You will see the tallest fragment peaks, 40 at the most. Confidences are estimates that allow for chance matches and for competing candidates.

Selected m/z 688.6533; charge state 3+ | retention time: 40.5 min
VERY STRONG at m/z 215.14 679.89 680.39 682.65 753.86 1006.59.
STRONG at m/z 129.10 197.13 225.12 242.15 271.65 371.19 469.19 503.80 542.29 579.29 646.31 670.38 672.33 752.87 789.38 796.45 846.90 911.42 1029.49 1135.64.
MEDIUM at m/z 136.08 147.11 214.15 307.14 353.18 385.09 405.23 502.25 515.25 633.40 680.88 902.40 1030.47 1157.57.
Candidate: ELEDAYWKDEDKHVMR (prob. 99%)
Elemental formula: C90H134N24O30S | Theoretical neutral mass: 2062.9418 Da | Precursor mass error: -1.8 ppm | Bond coverage: 10 of 15 | Protein: Coiled-coil domain-containing protein 124 (Ccdc124, Q9D8X2) | Species: Mus musculus | Precursor neutral mass: 2062.938 Da | Residues whose order the peaks leave open: E1-L2, D9-D11, V14-R16
Peak labels: 405.23: y(3), 542.29: y(4), 271.65: y(4)++, 670.38: y(5), 1029.49: y(8), 515.25: y(8)++, 1157.57: y(9), 579.29: y(9)++, 672.33: y(10)++, 753.86: y(11)++, 789.38: y(12)++, 846.90: y(13)++, 911.42: y(14)++, 902.40: y(14)-H2O++, 225.12: b(2)-H2O, 469.19: b(4)-H2O, 215.14: a(2), 682.65: parent-H2O+++, 136.08: imm. Y

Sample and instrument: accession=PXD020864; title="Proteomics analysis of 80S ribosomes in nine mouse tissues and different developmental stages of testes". Biological source: Mus musculus. Sample conditions: material: liver; time: adult; extract: 80S ribosome (monosome) proteins. Digestion enzyme: trypsin. Mass spectrometer Orbitrap Fusion Lumos, fragmentation HCD.